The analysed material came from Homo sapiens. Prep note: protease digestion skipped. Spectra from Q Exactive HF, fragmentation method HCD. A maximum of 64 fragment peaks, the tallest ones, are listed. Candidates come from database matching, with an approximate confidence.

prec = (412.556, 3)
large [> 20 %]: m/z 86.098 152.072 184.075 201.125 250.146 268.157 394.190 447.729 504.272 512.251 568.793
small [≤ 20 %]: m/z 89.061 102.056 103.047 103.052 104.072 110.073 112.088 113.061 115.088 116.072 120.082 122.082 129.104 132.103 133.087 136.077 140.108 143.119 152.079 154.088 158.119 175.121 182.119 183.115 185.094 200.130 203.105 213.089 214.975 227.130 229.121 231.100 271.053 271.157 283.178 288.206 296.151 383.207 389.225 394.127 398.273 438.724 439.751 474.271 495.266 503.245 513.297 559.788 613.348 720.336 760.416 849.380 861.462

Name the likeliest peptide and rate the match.
VEETFRADRL
Estimated probability: 99%
Alternative assignments: nothing close

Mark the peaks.
y1 (132.103); y2 (288.206); y4 (474.271); y6^2 (389.225); y7^2 (439.751); y8^2 (504.272); y9^2 (568.793); b2 (229.121); y5-NH3 (613.348); y6-NH3 (760.416); y7-NH3 (861.462); y8-H2O^2 (495.266); y9-H2O^2 (559.788); a2 (201.125); immonium L/I (86.098); immonium E (102.056); immonium R-NH3 (112.088); immonium F (120.082)

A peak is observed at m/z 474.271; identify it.
The ion y4 gives the peak at m/z 474.271; it corresponds to the last 4 residues (ADRL), charge 1+.